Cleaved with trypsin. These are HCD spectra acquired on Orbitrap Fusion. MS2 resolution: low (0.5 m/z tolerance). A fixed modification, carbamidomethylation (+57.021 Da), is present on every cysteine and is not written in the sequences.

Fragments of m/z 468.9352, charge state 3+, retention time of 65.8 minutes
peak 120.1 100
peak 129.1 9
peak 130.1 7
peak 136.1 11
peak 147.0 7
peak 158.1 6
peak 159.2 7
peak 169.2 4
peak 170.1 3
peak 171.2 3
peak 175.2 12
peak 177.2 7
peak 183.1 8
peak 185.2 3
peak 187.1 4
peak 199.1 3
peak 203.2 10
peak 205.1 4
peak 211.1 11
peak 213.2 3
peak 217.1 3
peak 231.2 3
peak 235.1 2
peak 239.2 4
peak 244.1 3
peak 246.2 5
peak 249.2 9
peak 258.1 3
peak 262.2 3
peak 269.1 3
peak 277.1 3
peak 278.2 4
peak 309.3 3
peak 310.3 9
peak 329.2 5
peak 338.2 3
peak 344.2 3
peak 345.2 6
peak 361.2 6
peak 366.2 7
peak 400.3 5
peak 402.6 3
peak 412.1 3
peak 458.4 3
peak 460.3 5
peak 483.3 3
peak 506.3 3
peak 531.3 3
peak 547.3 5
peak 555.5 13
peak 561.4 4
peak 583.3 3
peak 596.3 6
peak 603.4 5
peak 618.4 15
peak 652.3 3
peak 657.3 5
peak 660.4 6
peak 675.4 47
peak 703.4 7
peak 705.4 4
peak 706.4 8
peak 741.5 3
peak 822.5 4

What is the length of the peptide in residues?
13 residues long.

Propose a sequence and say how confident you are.
1. VTHPPNGFPLVVK	0.99

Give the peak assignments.
120.1 = imm(F), 129.1 = y1-H2O, 147.0 = y1, 246.2 = y2, 310.3 = a3, 338.2 = b3, 345.2 = y3, 458.4 = y4, 555.5 = y5, 703.4 = b7

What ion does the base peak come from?
The ion imm(F) gives the peak at m/z 120.1; it corresponds to the immonium ion of phenylalanine.

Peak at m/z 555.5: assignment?
m/z 555.5 corresponds to y5, i.e. the last 5 residues (PLVVK), charge 1+.

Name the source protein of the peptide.
Ubiquitin carboxyl-terminal hydrolase (AB1Y20_001974, A0AB34J9S7), residues 240 to 252.

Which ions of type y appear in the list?
y1, y2, y3, y4 and y5.